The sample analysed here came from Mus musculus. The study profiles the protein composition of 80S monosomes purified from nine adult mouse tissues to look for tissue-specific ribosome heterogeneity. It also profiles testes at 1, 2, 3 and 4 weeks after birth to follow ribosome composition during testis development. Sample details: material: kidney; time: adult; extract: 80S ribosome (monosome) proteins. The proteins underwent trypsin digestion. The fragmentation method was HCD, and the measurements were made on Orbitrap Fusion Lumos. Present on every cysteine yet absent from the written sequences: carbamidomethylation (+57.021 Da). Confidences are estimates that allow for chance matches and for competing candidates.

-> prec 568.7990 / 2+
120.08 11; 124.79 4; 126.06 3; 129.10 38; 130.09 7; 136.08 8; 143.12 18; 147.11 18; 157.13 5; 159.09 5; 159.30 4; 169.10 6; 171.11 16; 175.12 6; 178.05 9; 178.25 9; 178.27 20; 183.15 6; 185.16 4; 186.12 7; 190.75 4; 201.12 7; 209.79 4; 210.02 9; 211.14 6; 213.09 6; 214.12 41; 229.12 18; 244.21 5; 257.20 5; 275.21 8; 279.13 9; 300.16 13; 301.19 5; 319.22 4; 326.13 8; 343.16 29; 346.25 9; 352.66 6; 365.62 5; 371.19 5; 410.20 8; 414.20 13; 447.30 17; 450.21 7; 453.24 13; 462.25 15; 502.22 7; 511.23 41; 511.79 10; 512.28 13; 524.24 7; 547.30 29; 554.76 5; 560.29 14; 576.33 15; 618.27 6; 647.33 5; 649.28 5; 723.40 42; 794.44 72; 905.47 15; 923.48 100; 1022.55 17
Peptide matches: {"[+43.0058]-AVEAFETAKK": "85%"}
Calculated monoisotopic mass: 1135.5873 Da
Matched intensity: 61%
Protein match: Sorbitol dehydrogenase (Sord, Q64442)
Residues: 331-340
Observed mass: 1135.583 Da
Identified fragments: 147.11 y1; 275.21 y2; 346.25 y3; 447.30 y4; 576.33 y5; 723.40 y6; 794.44 y7; 923.48 y8; 462.25 y8++; 1022.55 y9; 214.12 b2; 343.16 b3; 414.20 b4; 129.10 y1-H2O; 130.09 y1-NH3; 257.20 y2-H2O; 905.47 y8-H2O; 453.24 y8-H2O++; 186.12 a2; 560.29 precursor-NH3++; 201.12 internal VE-CO; 229.12 internal VE; 300.16 internal VEA; 120.08 imm F